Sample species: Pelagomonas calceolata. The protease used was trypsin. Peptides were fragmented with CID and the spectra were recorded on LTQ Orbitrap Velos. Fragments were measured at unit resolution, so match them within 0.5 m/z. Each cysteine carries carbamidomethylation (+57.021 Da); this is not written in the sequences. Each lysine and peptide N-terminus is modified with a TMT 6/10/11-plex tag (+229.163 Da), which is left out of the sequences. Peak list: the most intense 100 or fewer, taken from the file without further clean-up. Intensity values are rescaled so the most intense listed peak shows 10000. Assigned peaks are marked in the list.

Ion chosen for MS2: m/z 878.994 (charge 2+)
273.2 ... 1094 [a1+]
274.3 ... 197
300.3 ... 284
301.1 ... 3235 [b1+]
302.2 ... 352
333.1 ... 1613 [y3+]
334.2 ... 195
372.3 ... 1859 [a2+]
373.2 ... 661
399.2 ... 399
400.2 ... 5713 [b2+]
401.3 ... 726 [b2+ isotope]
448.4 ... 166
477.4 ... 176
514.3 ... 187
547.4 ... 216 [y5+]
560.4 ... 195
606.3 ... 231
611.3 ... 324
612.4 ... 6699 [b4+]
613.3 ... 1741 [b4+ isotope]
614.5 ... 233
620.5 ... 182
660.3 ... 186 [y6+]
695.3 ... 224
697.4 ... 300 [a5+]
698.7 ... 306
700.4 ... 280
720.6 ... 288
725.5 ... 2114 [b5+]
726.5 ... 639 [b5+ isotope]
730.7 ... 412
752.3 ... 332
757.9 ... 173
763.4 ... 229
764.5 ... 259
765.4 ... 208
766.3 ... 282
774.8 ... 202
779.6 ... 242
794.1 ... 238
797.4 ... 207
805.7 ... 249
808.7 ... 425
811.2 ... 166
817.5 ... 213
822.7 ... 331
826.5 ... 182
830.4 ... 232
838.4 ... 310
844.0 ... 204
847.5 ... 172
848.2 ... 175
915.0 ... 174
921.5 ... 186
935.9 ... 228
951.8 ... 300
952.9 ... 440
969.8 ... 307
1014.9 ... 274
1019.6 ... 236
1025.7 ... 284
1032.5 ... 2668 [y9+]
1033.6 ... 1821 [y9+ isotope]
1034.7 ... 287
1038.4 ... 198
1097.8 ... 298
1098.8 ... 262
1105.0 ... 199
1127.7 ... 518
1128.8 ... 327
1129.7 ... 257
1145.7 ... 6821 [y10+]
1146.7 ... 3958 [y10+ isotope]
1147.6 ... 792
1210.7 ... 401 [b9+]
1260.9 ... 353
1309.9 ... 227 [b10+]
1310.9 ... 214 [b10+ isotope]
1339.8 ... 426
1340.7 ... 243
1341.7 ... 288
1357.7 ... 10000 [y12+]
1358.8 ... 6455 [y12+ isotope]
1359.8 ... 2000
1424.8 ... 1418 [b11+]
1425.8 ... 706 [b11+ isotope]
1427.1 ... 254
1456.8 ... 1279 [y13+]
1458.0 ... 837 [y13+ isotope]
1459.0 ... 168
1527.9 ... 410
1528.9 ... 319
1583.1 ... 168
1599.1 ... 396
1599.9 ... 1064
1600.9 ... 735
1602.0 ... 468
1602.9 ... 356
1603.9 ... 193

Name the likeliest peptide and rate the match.
AVPDLPFQIVDASR
Probability: 0.99